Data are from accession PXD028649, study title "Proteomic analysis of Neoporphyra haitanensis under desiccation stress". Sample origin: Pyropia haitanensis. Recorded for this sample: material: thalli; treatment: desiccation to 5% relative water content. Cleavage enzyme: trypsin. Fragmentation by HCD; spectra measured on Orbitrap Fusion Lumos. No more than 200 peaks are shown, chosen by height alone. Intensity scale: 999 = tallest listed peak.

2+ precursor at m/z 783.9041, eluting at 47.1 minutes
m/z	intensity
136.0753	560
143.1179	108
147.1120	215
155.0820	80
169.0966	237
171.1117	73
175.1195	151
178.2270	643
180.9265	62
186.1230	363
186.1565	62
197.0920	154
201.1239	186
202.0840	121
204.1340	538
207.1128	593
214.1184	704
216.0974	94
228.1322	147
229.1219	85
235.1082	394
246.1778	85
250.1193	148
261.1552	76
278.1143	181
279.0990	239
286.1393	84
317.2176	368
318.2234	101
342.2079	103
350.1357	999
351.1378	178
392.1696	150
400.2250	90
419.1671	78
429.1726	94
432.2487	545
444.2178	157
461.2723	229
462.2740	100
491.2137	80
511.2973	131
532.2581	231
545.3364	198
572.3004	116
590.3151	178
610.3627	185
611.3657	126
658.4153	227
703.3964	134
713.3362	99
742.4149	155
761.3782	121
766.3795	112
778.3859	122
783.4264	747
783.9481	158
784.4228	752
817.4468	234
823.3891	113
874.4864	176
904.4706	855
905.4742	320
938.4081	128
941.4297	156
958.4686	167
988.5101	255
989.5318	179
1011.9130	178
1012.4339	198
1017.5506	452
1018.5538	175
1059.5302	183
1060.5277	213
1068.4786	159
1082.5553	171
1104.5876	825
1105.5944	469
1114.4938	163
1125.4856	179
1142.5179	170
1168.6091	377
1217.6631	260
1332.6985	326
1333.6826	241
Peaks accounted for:
147.1120 → y1 +K
246.1778 → y2 +V
461.2723 → y4 +SQ
590.3151 → y5 +E
703.3964 → y6 +L
817.4468 → y7 +N
904.4706 → y8 +S
1017.5506 → y9 +L
1104.5876 → y10 +S
1217.6631 → y11 +L
1332.6985 → y12 +D
235.1082 → b2 +AY
350.1357 → b3 +D
572.3004 → y5-H2O
400.2250 → y7-H2O²⁺
444.2178 → y8-NH3²⁺
207.1128 → a2
136.0753 → Y immonium
351.1378 → b3 iso1
462.2740 → y4 iso1
905.4742 → y8 iso1
1018.5538 → y9 iso1
1105.5944 → y10 iso1
Best hit: AYDLSLSNLESQVK
Certainty: 99%
Molecular formula: C68H111N17O25 | Calculated monoisotopic mass: 1565.7937 Da | Error: -0.0 ppm | Intensity explained: 38% | Backbone bonds with an ion: 11 of 13 | Neutral mass: 1565.794 Da | Residues whose order the peaks leave open: A1-Y2, S11-Q12